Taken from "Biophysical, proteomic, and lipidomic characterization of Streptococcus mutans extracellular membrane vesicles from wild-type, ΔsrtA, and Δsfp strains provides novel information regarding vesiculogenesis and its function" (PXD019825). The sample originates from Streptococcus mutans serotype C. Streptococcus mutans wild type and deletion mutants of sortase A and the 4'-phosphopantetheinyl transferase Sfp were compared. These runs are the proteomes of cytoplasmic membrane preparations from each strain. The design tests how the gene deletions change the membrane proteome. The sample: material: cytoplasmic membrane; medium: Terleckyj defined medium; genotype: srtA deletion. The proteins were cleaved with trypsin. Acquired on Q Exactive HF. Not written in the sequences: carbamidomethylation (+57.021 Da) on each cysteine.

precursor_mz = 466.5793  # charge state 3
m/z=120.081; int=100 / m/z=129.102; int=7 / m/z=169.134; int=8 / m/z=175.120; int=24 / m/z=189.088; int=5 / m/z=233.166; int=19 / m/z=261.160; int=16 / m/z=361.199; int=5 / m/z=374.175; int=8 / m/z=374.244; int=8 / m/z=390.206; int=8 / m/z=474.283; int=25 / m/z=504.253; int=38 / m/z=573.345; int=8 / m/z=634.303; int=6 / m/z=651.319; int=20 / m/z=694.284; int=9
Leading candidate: LFLMEIFNTNR
Assignment confidence: 0.99
Modified residues: none
Theoretical neutral mass: 1396.7173 Da
Precursor error: -0.9 ppm
Bonds covered: 6 of 10
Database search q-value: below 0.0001
Source protein: Malolactic enzyme (IGS65_008360, A0AAX1K1Q5)
Residues: 61-71
Protein's organism: Streptococcus mutans
Measured neutral mass: 1396.716 Da
Residues whose order the peaks leave open: L1-F2, M4-I6, T9-N10
Identified fragments:
ion	m/z
immonium F	120.081
y1+	175.120
a2+	233.166
b2+	261.160
internal LME	374.175
b3+	374.244
y3+	390.206
y4+	504.253
y5-NH3+	634.303
y5+	651.319